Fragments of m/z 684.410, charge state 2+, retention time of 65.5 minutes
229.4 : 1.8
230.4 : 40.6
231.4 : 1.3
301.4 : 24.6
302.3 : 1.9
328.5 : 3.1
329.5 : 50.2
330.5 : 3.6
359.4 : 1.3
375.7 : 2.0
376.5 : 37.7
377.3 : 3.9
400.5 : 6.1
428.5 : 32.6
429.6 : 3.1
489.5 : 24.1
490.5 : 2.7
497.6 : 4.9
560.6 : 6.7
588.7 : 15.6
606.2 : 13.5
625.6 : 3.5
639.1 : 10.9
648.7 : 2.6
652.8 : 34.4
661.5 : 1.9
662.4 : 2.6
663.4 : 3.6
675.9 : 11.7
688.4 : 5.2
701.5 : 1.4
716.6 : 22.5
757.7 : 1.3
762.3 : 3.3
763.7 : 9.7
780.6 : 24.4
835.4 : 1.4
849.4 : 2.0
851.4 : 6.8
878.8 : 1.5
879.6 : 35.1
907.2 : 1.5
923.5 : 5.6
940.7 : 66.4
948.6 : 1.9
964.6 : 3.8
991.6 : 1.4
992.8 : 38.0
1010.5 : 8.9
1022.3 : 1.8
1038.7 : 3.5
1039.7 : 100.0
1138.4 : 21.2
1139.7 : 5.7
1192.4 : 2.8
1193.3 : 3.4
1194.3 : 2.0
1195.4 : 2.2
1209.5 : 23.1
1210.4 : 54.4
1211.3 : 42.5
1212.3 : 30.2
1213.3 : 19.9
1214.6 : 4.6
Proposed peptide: [TMT6plex]-VVC[Carbamidomethyl]QYLK[TMT6plex] (confident)
Calculated mass: 1366.8048 Da
Bond coverage: 6 of 6
Species: Homo sapiens
Neutral mass: 1366.805 Da
Peak assignments:
1039.7 y6
940.7 y5
329.5 b1
992.8 b6
376.5 y1
879.6 b5
428.5 b2
301.4 a1
780.6 y4
489.5 y2
716.6 b4
588.7 b3
675.9 p-H2O^2+
763.7 y4-NH3
560.6 a3
400.5 a2
377.3 y1 iso1
429.6 b2 iso1
490.5 y2 iso1
359.4 y1-NH3

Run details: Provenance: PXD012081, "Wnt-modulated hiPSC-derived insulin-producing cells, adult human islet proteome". Derived from Homo sapiens. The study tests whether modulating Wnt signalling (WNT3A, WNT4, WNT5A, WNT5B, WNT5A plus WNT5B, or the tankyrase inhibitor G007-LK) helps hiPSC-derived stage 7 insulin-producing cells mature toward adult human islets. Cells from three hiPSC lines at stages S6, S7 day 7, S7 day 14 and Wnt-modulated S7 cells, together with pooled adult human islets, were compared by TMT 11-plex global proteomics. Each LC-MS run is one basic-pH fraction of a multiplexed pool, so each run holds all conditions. Experimental condition: run type: fraction series; material: hiPSC-derived pancreatic endocrine cells and adult pancreatic islets (mixed in TMT pool); extract: basic pH reversed-phase peptide fraction. Proteins were subjected to digestion with trypsin. Data were collected with CID fragmentation on Orbitrap Fusion. MS2 resolution: low (0.5 m/z tolerance).